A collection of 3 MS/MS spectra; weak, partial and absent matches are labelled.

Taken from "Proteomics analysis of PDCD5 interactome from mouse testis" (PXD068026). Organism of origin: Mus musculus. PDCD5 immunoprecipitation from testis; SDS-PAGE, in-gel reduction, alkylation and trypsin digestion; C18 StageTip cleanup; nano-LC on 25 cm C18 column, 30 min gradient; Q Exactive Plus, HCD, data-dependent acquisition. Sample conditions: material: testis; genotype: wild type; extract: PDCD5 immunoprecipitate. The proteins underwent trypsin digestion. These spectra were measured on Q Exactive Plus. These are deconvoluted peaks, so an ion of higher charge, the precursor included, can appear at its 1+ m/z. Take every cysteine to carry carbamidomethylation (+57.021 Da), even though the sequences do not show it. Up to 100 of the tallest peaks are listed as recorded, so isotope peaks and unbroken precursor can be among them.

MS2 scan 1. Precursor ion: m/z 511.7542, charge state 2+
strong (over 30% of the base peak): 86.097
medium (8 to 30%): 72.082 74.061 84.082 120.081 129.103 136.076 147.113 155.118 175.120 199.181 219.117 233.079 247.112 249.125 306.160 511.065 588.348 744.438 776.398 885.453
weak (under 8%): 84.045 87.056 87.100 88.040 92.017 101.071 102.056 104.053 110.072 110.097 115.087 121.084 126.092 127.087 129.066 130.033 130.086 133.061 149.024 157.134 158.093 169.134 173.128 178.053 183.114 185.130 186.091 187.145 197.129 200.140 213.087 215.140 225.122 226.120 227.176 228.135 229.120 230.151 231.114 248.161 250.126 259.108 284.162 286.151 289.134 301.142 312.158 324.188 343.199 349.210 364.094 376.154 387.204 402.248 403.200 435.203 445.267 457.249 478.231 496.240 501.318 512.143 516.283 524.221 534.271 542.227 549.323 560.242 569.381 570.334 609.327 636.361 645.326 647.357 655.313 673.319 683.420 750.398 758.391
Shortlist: {"M(+15.99)VEIVEMR": "99%"}
Formula: C42H75N11O14S2; Calculated mass: 1021.4936 Da; From protein: T-complex protein 1 subunit zeta-2 (Cct6b, Q61390); Specificity: one end was not made by the enzyme; Residues whose order the peaks leave open: M1-V2
Identified fragments: 175.120 [y1], 306.160 [y2], 435.203 [y3], 534.271 [y4], 647.357 [y5], 776.398 [y6], 247.112 [b2], 376.154 [b3], 158.093 [y1-NH3], 289.134 [y2-NH3], 758.391 [y6-H2O], 183.114 [b2-CH4SO], 312.158 [b3-CH4SO], 219.117 [a2], 72.082 [V immonium], 84.045 [E-H2O immonium], 86.097 [L/I immonium], 102.056 [E immonium], 104.053 [M immonium], 87.100 [L/I immonium isotope]

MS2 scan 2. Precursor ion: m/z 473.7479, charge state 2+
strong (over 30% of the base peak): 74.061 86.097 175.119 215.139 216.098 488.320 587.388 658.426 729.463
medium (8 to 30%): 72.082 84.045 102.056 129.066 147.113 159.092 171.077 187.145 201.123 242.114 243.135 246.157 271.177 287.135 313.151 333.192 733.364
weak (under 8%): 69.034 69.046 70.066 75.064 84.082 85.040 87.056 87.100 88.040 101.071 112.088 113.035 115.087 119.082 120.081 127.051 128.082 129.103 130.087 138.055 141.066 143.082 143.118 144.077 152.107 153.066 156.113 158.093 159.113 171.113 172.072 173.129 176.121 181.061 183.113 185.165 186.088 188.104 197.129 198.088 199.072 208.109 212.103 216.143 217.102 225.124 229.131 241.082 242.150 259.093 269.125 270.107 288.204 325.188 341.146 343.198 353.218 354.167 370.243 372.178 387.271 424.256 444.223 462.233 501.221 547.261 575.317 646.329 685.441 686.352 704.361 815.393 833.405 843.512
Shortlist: {"LEELEWK": "95%"}
Formula: C44H67N9O14; Calculated mass: 945.4807 Da; From protein: Phosducin-like protein 2 (Pdcl2, Q78Y63); Residues whose order the peaks leave open: none
Identified fragments: 147.113 [y1], 333.192 [y2], 462.233 [y3], 575.317 [y4], 704.361 [y5], 833.405 [y6], 243.135 [b2], 372.178 [b3], 129.103 [y1-H2O], 130.087 [y1-NH3], 444.223 [y3-H2O], 686.352 [y5-H2O], 815.393 [y6-H2O], 225.124 [b2-H2O], 354.167 [b3-H2O], 215.139 [a2], 501.221 [internal-EELE], 84.045 [E-H2O immonium], 84.082 [K-NH3 immonium], 86.097 [L/I immonium], 102.056 [E immonium], 159.092 [W immonium], 87.100 [L/I immonium isotope], 216.143 [a2 isotope]

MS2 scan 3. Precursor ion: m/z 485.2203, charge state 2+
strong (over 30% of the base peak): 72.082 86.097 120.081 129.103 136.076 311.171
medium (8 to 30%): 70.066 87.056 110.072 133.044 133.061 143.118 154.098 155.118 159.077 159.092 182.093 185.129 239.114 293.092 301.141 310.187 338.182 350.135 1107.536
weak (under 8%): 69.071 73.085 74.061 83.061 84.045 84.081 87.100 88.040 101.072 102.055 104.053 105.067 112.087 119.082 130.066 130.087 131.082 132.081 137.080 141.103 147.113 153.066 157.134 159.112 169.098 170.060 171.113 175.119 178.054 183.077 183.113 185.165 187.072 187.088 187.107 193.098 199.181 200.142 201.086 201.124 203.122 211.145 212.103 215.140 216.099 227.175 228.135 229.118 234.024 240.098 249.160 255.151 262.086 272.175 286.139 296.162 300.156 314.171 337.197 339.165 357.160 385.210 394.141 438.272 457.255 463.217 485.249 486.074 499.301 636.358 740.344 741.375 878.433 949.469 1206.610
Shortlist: {"DAYILTCN": "60%", "something else": "40%"}
Identified fragments: 133.061 [y1], 293.092 [y2], 394.141 [y3], 187.072 [b2], 350.135 [b3], 463.217 [b4], 88.040 [a1], 159.077 [a2], 74.061 [T immonium], 86.097 [L/I immonium], 87.056 [N immonium], 133.044 [C(cam) immonium], 136.076 [Y immonium], 87.100 [L/I immonium isotope], 137.080 [Y immonium isotope]